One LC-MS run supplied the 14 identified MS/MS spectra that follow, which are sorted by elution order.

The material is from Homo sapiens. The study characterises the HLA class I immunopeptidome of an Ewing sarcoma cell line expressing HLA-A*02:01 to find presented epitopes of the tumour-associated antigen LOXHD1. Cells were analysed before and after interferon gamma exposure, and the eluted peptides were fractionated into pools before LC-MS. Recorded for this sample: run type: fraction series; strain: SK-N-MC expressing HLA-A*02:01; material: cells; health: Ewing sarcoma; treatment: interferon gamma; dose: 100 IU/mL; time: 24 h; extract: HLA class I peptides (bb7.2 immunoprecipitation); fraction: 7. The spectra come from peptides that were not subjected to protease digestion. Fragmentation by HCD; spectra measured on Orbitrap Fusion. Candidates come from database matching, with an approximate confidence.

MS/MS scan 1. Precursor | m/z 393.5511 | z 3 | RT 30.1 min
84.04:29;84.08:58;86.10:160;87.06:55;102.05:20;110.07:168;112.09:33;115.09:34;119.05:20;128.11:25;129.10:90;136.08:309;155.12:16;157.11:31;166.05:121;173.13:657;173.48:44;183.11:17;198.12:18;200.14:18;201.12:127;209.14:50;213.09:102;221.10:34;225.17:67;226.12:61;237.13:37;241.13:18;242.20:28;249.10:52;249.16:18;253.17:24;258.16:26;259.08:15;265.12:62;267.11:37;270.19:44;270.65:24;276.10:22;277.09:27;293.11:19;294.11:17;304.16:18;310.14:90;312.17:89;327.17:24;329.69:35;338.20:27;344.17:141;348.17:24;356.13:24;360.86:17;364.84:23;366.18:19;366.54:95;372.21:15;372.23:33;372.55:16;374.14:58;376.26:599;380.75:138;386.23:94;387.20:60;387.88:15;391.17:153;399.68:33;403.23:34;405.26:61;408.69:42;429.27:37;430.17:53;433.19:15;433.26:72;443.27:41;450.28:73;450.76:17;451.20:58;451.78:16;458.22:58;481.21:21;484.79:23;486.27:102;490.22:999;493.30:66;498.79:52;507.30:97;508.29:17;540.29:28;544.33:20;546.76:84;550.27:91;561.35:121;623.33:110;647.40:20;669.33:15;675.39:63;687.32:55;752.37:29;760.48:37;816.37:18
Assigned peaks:
imm. Q-NH3	84.04
imm. K-NH3	84.08
imm. L/I	86.10
imm. N	87.06
y1-CH4SO	102.05
imm. R-NH3	112.09
imm. Y	136.08
y1	166.05
a2	242.20
b2-NH3	253.17
b2	270.19
y2-H2O	276.10
y2-NH3	277.09
y2	294.11
y3-CH4SO	327.17
b5-NH3++	329.69
b5++	338.20
y3-NH3	374.14
b6-NH3++	386.23
parent-NH3+++	387.88
y3	391.17
a3	405.26
b3	433.26
b7++	443.27
b8-NH3++	498.79
b8++	507.30
b4-NH3	544.33
b4	561.35
a5	647.40
b5	675.39
Candidates:
  RLYKNIPQM(+15.99), 99%
Probably co-isolated: SLYEHVERM(+15.99)/3 at m/z 393.85, with b2 201.12, y3 451.20, y4 550.27, y5 687.32, y6 816.37

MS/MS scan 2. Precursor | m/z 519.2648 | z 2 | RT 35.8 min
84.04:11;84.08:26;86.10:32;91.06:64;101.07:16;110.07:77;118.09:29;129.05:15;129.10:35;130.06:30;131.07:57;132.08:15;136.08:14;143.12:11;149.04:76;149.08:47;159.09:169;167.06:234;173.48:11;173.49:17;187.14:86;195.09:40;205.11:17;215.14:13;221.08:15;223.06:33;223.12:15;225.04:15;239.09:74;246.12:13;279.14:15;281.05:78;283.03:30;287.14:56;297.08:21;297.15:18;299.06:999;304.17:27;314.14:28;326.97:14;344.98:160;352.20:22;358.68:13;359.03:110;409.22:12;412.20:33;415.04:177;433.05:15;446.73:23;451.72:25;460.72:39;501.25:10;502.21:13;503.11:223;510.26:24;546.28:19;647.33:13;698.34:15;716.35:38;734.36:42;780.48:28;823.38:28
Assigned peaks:
imm. L/I	86.10
imm. H	110.07
y1	118.09
imm. W	159.09
a2	187.14
b2	215.14
y2	304.17
b3	352.20
b7-H2O++	358.68
b4	409.22
y7++	412.20
b8-H2O++	451.72
b8++	460.72
parent-H2O++	510.26
b5	546.28
b6	647.33
b7-H2O	716.35
b7	734.36
y7	823.38
Candidates:
  TLHGHTSWV, 99%

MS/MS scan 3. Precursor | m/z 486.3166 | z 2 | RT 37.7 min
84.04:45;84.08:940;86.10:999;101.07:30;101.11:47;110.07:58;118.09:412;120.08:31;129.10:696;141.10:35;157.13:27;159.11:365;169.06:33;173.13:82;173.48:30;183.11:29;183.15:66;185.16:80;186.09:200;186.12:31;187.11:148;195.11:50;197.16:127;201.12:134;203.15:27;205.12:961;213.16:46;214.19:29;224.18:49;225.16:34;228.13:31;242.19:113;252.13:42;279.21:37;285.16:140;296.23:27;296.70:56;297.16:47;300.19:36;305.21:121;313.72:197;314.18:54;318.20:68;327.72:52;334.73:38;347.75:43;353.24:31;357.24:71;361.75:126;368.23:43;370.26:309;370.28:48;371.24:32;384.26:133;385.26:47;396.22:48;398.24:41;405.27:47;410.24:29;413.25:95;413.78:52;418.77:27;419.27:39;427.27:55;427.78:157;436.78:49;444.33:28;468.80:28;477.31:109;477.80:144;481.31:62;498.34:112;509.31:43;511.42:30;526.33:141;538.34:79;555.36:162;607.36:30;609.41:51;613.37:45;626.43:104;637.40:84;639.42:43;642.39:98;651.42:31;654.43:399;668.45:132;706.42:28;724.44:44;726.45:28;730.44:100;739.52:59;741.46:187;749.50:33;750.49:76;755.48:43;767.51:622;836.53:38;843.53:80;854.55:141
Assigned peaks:
imm. Q-NH3	84.04
imm. K-NH3	84.08
imm. L/I	86.10
imm. Q	101.07
a1	101.11
y1	118.09
internal-LS-CO	173.13
internal-LS-H2O	183.11
internal-VL-CO	185.16
internal-GQ	186.09
internal-KG	186.12
y2-H2O	187.11
internal-LS	201.12
y2	205.12
internal-VL	213.16
a2	214.19
b2-H2O	224.18
b2-NH3	225.16
internal-QV	228.13
b2	242.19
internal-GQV	285.16
y3-H2O	300.19
internal-KGQ	314.18
y3	318.20
b6++	327.72
b3	370.28
b7++	384.26
internal-GQVL	398.24
internal-KGQV	413.25
b8-H2O++	418.77
b8-NH3++	419.27
internal-LKGQ	427.27
b8++	427.78
parent-H2O++	477.31
parent-NH3++	477.80
b5-NH3	538.34
b5	555.36
a6	626.43
b6-NH3	637.40
b6	654.43
y7	730.44
a7	739.52
b7-H2O	749.50
b7-NH3	750.49
b7	767.51
b8-H2O	836.53
y8	843.53
b8	854.55
Candidates:
  KLKGQVLSV, 99%

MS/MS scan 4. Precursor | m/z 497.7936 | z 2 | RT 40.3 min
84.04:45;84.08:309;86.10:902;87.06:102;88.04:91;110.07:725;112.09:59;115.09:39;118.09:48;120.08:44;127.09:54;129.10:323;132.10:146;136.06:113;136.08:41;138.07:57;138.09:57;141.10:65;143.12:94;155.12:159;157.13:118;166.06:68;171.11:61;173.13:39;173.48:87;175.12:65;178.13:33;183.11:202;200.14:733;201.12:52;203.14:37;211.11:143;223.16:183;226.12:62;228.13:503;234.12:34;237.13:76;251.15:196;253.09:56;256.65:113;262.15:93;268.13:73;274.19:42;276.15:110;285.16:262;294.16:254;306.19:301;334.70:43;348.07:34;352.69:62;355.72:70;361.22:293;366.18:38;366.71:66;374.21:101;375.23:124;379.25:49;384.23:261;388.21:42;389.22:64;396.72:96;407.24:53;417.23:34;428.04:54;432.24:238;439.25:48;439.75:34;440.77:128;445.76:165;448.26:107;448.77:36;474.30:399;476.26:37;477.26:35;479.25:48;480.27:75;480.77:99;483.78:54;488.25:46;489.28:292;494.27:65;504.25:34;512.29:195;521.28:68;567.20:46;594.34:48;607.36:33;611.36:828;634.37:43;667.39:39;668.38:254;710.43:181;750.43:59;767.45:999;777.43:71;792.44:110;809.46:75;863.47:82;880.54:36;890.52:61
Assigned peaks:
imm. L/I	86.10
a1	87.06
imm. H	110.07
imm. R-NH3	112.09
y1	118.09
internal-LG-CO	143.12
internal-LG	171.11
internal-IS-CO	173.13
internal-IS-H2O	183.11
a2	200.14
internal-IS	201.12
b2-NH3	211.11
internal-HI-CO	223.16
b2	228.13
internal-VH	237.13
internal-HI	251.15
b3-NH3	268.13
y2	274.19
b3	285.16
internal-GVH	294.16
y5++	306.19
b7-NH3++	352.69
y6++	355.72
y3	361.22
internal-LGVH	407.24
b8++	439.25
y8++	440.77
y4	474.30
parent-NH3++	489.28
b5-NH3	504.25
b5	521.28
y5-NH3	594.34
y5	611.36
b6	634.37
y6	710.43
y7-NH3	750.43
y7	767.45
y8	880.54
Candidates:
  NLGVHISRV, 99%

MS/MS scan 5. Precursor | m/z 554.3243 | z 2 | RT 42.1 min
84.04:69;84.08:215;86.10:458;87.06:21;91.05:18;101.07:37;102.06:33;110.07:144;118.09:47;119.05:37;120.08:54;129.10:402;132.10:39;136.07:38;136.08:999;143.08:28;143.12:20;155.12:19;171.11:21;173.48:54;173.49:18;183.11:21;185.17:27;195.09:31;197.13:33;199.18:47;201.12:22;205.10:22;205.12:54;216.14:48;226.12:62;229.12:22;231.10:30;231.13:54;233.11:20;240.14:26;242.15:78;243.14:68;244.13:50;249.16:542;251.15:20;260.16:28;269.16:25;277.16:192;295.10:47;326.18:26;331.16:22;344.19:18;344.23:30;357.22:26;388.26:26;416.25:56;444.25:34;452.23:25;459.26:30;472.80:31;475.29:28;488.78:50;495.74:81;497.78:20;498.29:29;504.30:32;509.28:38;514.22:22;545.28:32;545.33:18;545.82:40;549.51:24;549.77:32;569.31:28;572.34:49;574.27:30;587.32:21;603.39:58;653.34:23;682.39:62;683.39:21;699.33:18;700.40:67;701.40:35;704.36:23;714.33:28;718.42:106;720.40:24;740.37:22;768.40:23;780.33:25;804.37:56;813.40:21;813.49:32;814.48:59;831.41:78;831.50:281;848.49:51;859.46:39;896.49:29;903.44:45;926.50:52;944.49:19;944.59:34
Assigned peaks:
imm. Q-NH3	84.04
imm. K-NH3	84.08
imm. L/I	86.10
imm. Q	101.07
y1	132.10
imm. Y	136.08
internal-LD-CO	201.12
internal-KS	216.14
internal-LD	229.12
y2-H2O	242.15
y2-NH3	243.14
internal-DK	244.13
a2	249.16
y2	260.16
b2	277.16
internal-SKQ-H2O	326.18
internal-DKS	331.16
internal-SKQ	344.19
internal-KSK	344.23
internal-LDK	357.22
y3	388.26
y7++	416.25
internal-LDKS	444.25
internal-DKSK	459.26
y8++	472.80
y4	475.29
b8++	488.78
parent-H2O++	545.33
parent-NH3++	545.82
y5	603.39
y6-H2O	700.40
y6	718.42
b6	720.40
y7-H2O	813.49
y7-NH3	814.48
y7	831.50
b7	848.49
y8	944.59
Candidates:
  YLLDKSKQL, 99%

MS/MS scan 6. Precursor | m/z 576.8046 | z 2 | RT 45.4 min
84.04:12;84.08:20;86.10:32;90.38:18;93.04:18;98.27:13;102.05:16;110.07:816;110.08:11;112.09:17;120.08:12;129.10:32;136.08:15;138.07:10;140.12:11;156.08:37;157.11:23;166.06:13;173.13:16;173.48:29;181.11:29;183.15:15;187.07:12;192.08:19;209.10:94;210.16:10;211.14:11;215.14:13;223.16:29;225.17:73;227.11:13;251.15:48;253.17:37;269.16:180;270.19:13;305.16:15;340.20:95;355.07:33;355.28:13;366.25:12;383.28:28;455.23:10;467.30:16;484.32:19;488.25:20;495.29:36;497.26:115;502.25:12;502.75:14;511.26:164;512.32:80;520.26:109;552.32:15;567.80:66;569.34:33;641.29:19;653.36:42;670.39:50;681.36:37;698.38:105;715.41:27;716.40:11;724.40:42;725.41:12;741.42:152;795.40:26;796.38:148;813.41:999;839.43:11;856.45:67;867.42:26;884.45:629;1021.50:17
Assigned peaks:
imm. E-H2O	84.04
imm. L/I	86.10
imm. E	102.05
imm. H	110.07
imm. R-NH3	112.09
internal-AH-CO	181.11
internal-EG	187.07
internal-AH	209.10
y2-H2O	251.15
b2-NH3	253.17
y2	269.16
b2	270.19
y3	340.20
a3	355.28
b3-NH3	366.25
b3	383.28
y4	455.23
a4	484.32
b4-NH3	495.29
b9-H2O++	502.25
b9-NH3++	502.75
b9++	511.26
b4	512.32
b5-NH3	552.32
parent-H2O++	567.80
b5	569.34
y6	641.29
a6	670.39
b6-NH3	681.36
b6	698.38
b7-H2O	795.40
b7-NH3	796.38
b7	813.41
a8	856.45
b8-NH3	867.42
b8	884.45
b9	1021.50
Candidates:
  RLLEGEDAHL, 99%

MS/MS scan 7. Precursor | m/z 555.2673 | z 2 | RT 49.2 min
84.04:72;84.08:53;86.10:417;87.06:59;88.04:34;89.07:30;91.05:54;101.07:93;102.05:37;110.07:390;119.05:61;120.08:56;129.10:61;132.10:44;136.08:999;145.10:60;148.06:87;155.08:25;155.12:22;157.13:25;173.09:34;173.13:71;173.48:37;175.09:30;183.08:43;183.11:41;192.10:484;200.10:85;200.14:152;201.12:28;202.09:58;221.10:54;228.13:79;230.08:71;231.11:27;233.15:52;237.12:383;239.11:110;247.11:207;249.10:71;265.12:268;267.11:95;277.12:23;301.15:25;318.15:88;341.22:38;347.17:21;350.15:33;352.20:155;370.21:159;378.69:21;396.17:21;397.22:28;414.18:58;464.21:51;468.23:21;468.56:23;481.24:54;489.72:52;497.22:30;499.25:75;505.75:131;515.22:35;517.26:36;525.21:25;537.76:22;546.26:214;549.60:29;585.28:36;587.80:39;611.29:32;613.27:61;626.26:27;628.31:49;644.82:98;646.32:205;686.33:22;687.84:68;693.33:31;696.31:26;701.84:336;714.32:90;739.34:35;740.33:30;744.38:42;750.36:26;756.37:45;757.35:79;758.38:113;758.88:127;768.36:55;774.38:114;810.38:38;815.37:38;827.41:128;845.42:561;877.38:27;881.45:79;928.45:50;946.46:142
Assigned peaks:
imm. E-H2O	84.04
imm. L/I	86.10
imm. Q	101.07
imm. E	102.05
imm. H	110.07
imm. F	120.08
y1	132.10
imm. Y	136.08
internal-TA-CO	145.10
internal-TA-H2O	155.08
internal-TA	173.09
internal-AQ	200.10
internal-HT-H2O	221.10
y2	233.15
a2	237.12
internal-HT	239.11
b2-H2O	247.11
internal-EH-H2O	249.10
b2	265.12
internal-EH	267.11
internal-FE	277.12
internal-TAQ	301.15
b3-H2O	318.15
internal-AQF	347.17
y3-H2O	352.20
y3	370.21
y6-H2O++	378.69
internal-FEH-H2O	396.17
internal-FEH	414.18
b4	464.21
y4-H2O	481.24
b8++	489.72
y4	499.25
internal-FEHT	515.22
parent-H2O++	546.26
b5	611.29
y5-H2O	628.31
y5	646.32
b6	740.33
y6-H2O	756.37
y6-NH3	757.35
y6	774.38
y7-H2O	827.41
y7	845.42
b7	877.38
y8-H2O	928.45
y8	946.46
Candidates:
  YTAQFEHTI, 99%
Probably co-isolated: NLLNEQHQI/2 at m/z 554.79, with b2 228.13, b3 341.22, y3 397.22, y6 768.36, y7 881.45

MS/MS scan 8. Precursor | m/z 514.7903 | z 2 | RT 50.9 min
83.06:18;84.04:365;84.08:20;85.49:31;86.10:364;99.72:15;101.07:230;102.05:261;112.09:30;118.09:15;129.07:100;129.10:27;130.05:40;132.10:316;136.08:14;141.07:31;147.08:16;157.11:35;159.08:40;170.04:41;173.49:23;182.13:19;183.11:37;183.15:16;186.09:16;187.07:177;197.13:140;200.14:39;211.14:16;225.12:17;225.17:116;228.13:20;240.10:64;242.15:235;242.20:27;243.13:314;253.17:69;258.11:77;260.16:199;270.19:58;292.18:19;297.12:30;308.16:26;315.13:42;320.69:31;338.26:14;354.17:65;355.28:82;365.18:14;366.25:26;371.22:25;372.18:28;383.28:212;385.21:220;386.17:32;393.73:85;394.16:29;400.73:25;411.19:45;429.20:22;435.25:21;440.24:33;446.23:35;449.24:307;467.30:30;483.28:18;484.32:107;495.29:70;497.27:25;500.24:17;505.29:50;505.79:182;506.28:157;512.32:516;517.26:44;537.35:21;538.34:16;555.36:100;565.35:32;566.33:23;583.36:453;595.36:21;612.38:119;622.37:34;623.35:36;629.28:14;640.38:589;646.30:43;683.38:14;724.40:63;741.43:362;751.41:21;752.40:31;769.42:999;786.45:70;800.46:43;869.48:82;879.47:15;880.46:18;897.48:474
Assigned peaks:
imm. E-H2O	84.04
imm. L/I	86.10
imm. Q	101.07
imm. E	102.05
imm. R-NH3	112.09
internal-AG	129.07
y1	132.10
internal-GE-CO	159.08
internal-GE	187.07
internal-EQ-H2O	240.10
y2-H2O	242.15
a2	242.20
y2-NH3	243.13
b2-NH3	253.17
internal-EQ	258.11
y2	260.16
b2	270.19
b5++	292.18
internal-GEQ-H2O	297.12
internal-GEQ	315.13
b6++	320.69
a3	355.28
b3-NH3	366.25
y3-NH3	372.18
b3	383.28
b7++	385.21
internal-AGEQ	386.17
y4-NH3	429.20
b8-H2O++	440.24
y4	446.23
b8++	449.24
a4	484.32
b4-NH3	495.29
y5-NH3	500.24
parent-H2O++	505.79
parent-NH3++	506.28
b4	512.32
y5	517.26
a5	555.36
b5-H2O	565.35
b5-NH3	566.33
b5	583.36
a6	612.38
b6-H2O	622.37
b6-NH3	623.35
y6-NH3	629.28
b6	640.38
y6	646.30
a7	741.43
b7-H2O	751.41
b7-NH3	752.40
b7	769.42
a8	869.48
b8-H2O	879.47
b8-NH3	880.46
b8	897.48
Candidates:
  RLIEAGEQL, 99%

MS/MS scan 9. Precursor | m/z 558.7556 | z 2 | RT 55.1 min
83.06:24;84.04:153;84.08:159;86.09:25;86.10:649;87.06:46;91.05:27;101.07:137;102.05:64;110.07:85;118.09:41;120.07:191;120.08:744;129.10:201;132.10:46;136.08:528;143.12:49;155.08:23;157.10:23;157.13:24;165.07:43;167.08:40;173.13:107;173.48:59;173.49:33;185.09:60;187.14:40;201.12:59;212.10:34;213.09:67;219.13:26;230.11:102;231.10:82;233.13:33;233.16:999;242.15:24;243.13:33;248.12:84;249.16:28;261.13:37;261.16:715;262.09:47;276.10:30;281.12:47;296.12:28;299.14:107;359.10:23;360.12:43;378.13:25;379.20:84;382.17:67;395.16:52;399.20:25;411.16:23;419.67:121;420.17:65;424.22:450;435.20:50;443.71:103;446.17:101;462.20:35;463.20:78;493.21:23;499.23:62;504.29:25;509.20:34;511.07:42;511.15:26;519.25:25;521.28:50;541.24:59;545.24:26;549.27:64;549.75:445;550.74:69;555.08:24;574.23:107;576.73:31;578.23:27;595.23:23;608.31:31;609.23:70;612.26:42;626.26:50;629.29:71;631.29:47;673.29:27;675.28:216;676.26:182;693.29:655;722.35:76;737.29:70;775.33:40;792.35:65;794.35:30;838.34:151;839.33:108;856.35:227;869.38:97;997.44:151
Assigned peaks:
imm. Q-NH3	84.04
imm. L/I	86.10
imm. N	87.06
imm. Q	101.07
y1-H2O	102.05
y1	120.07
imm. F	120.08
imm. Y	136.08
internal-PS-CO	157.10
internal-PS-H2O	167.08
internal-PS	185.09
y2-H2O	230.11
y2-NH3	231.10
internal-YP-CO	233.13
a2	233.16
y2	248.12
internal-YP	261.13
b2	261.16
internal-NM(+15.99)	262.09
internal-M(+15.99)Q	276.10
internal-PSN-H2O	281.12
internal-PSN	299.14
y3-NH3	378.13
y3	395.16
b3	424.22
internal-PSNM(+15.99)	446.17
internal-YPSN	462.20
y4	509.20
b4	521.28
parent-H2O++	549.75
internal-PSNM(+15.99)Q	574.23
y5-H2O	578.23
b5	608.31
y6-CH4SO	629.29
y6-H2O	675.28
y6-NH3	676.26
y6	693.29
b6	722.35
y7-CH4SO	792.35
y7-H2O	838.34
y7-NH3	839.33
y7	856.35
b7	869.38
b8	997.44
Candidates:
  FIYPSNM(+15.99)QT, 99%

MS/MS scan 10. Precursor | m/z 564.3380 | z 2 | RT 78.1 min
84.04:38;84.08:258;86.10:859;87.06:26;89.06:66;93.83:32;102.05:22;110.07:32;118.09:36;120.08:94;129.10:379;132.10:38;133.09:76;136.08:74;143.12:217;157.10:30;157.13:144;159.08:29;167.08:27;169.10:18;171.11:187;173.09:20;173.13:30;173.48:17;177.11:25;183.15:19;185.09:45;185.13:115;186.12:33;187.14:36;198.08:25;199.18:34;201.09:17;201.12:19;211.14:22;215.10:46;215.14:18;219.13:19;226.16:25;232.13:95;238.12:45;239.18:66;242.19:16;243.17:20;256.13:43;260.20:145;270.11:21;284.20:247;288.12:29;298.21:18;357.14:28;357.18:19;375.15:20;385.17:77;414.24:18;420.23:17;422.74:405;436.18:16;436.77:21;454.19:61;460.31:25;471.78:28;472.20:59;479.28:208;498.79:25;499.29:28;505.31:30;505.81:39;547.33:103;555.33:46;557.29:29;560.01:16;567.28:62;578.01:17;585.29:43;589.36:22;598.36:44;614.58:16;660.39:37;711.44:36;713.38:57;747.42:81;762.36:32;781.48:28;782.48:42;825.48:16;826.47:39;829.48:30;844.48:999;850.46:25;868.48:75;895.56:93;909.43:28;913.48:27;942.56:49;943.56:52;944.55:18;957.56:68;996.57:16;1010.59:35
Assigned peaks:
imm. E-H2O	84.04
imm. K-NH3	84.08
imm. L/I	86.10
imm. E	102.05
y1	132.10
a2	143.12
internal-PS-CO	157.10
internal-SA	159.08
internal-PS-H2O	167.08
b2	171.11
internal-AE-CO	173.09
internal-SI-CO	173.13
internal-LP-CO	183.15
internal-PS	185.09
internal-AE	201.09
internal-SI	201.12
internal-LP	211.14
internal-PSA-H2O	238.12
y2-H2O	242.19
y2-NH3	243.17
internal-PSA	256.13
y2	260.20
internal-SAE-H2O	270.11
b3	284.20
internal-SAE	288.12
internal-SAES	375.15
internal-PSAE	385.17
y8++	422.74
y4	460.31
internal-PSAES	472.20
y9++	479.28
b10++	498.79
b10++ M+1	499.29
parent-H2O++	555.33
internal-PSAESI	585.29
y5	589.36
y6	660.39
y7	747.42
y8-H2O	826.47
y8	844.48
b9-H2O	850.46
b9	868.48
y9	957.56
b10	996.57
Candidates:
  GLLPSAESIKL, 99%
Probably co-isolated: ALLGKLDAINV/2 at m/z 563.85, with y1 118.09, b2 185.13, y2 232.13, b3 298.21, b7 711.44, b8 782.48, y8 829.48, b9 895.56, y9 942.56

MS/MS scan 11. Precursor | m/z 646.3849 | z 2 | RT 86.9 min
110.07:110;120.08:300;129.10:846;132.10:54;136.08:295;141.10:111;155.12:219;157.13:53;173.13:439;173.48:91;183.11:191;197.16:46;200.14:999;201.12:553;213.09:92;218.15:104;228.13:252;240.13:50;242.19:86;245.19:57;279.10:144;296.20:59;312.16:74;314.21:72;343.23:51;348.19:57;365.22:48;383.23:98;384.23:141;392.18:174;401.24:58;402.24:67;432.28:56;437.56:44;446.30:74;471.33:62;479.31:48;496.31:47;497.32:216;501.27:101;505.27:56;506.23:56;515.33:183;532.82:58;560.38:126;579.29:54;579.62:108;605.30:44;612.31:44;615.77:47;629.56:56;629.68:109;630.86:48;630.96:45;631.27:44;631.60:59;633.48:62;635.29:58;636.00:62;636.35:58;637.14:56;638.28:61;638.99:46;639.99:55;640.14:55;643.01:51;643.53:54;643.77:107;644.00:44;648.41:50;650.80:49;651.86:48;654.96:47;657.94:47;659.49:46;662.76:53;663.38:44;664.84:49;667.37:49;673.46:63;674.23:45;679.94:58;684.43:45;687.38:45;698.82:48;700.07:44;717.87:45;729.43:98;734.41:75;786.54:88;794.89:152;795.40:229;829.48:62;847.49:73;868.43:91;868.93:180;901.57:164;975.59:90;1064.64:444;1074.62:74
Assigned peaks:
imm. Y	136.08
a2	200.14
y2-NH3	201.12
y2	218.15
b2	228.13
y3-NH3	314.21
internal-IKT	343.23
internal-IYD	392.18
y4	432.28
internal-KTLK	471.33
internal-IYDL	505.27
b4	506.23
y9++	532.82
y5	560.38
y6	673.46
y7	786.54
y8	901.57
y9	1064.64
b9	1074.62
Candidates:
  NIYDLIKTLKA, 99%

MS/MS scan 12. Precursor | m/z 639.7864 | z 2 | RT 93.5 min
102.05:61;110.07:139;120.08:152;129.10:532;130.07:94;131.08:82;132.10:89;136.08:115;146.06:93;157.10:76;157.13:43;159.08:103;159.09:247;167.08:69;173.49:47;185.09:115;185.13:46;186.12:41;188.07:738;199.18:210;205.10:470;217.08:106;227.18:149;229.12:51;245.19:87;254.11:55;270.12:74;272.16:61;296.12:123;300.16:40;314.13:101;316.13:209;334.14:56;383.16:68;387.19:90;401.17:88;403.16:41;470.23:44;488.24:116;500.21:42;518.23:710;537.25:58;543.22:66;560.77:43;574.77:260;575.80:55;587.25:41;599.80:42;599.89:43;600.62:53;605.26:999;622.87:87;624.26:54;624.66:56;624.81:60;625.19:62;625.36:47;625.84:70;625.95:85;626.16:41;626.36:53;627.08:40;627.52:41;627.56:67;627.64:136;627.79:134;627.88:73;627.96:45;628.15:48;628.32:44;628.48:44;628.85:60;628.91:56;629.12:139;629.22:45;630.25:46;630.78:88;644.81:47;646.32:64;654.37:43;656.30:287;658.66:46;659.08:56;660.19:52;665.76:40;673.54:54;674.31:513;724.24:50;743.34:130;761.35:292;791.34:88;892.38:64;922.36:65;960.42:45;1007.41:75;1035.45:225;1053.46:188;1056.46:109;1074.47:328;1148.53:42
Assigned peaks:
imm. E	102.05
a2	131.08
internal-SP-CO	157.10
internal-AI-CO	157.13
b2	159.08
imm. W	159.09
internal-SP-H2O	167.08
internal-SP	185.09
internal-AI	185.13
y1	205.10
internal-DT	217.08
internal-ID	229.12
b3	272.16
internal-PSE-H2O	296.12
internal-AID	300.16
internal-PSE	314.13
y2-H2O	316.13
y2	334.14
b4	387.19
internal-SPSE	401.17
y3-H2O	403.16
b5-H2O	470.23
b5	488.24
y4-H2O	500.21
y4	518.23
y5-H2O	587.25
y5	605.26
parent-H2O++	630.78
a6	646.32
b6-H2O	656.30
b6	674.31
b7-H2O	743.34
b7	761.35
y6	791.34
y7	892.38
y8	1007.41
b10-H2O	1056.46
b10	1074.47
Candidates:
  SAIDTWSPSEW, 99%

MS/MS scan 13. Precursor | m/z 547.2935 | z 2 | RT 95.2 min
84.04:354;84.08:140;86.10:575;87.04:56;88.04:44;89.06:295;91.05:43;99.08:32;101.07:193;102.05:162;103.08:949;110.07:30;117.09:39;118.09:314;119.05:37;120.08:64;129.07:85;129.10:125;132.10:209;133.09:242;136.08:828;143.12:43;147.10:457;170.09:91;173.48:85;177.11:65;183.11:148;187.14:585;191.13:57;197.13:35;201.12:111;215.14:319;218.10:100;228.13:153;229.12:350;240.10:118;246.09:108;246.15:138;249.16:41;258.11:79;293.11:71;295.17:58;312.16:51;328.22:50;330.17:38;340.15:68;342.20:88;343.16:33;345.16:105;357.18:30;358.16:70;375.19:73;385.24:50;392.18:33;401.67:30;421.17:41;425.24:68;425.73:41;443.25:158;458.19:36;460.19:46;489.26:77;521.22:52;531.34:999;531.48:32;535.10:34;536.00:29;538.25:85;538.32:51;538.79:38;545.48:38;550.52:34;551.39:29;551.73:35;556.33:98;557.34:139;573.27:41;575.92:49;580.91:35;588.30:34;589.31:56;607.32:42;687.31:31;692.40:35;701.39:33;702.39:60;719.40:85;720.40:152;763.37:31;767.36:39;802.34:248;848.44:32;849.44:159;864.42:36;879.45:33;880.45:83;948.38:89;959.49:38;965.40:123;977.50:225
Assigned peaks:
imm. E-H2O	84.04
imm. L/I	86.10
imm. D	88.04
imm. Q	101.07
imm. E	102.05
y1	118.09
imm. Y	136.08
a2	187.14
b2-H2O	197.13
b2	215.14
y2-H2O	228.13
y2-NH3	229.12
y2	246.15
b3	328.22
internal-LID	342.20
y3-H2O	357.18
y3-NH3	358.16
y3	375.19
internal-DLY	392.18
internal-YEQ	421.17
b4-H2O	425.24
b4	443.25
y4-NH3	521.22
y4	538.25
b5-H2O	538.32
b5	556.33
b6-H2O	701.39
b6	719.40
b7	848.44
y7	879.45
Candidates:
  TLIDLYEQV, 99%

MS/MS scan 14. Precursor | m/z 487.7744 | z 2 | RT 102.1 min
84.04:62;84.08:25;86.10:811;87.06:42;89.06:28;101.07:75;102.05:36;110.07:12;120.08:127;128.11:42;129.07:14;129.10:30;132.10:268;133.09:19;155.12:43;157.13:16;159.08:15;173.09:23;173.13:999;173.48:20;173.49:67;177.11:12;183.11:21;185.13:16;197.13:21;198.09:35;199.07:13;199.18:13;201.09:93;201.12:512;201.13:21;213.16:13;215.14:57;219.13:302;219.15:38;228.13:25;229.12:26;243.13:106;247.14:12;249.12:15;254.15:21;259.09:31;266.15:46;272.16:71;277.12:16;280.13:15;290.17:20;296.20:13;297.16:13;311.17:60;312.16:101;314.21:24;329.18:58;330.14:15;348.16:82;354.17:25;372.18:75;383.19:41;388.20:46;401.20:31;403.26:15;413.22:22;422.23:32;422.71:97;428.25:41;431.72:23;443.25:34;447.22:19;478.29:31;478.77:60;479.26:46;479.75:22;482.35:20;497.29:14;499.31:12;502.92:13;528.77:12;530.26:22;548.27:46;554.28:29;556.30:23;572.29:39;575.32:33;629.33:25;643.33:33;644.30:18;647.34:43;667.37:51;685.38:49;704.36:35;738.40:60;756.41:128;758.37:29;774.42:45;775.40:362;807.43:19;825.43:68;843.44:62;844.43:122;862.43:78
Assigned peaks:
imm. E-H2O	84.04
imm. L/I	86.10
imm. E	102.05
y1	132.10
internal-LA-CO	157.13
internal-AS	159.08
a2	173.13
b2-H2O	183.11
internal-LA	185.13
b2	201.12
internal-VL	213.16
internal-LE-CO	215.14
y2	219.13
internal-LE	243.13
internal-EE	259.09
y3-H2O	272.16
y3	290.17
b3-H2O	296.20
b3	314.21
internal-LEE-H2O	354.17
internal-LEE	372.18
internal-ELAS	401.20
y4	403.26
b4	443.25
parent-H2O++	478.77
parent-NH3++	479.26
b5-H2O	554.28
b5	572.29
y6-H2O	643.33
b6-H2O	667.37
b6	685.38
b7-H2O	738.40
b7	756.41
y7	774.42
b8-H2O	825.43
b8	843.44
Candidates:
  TVLEELASI, 99%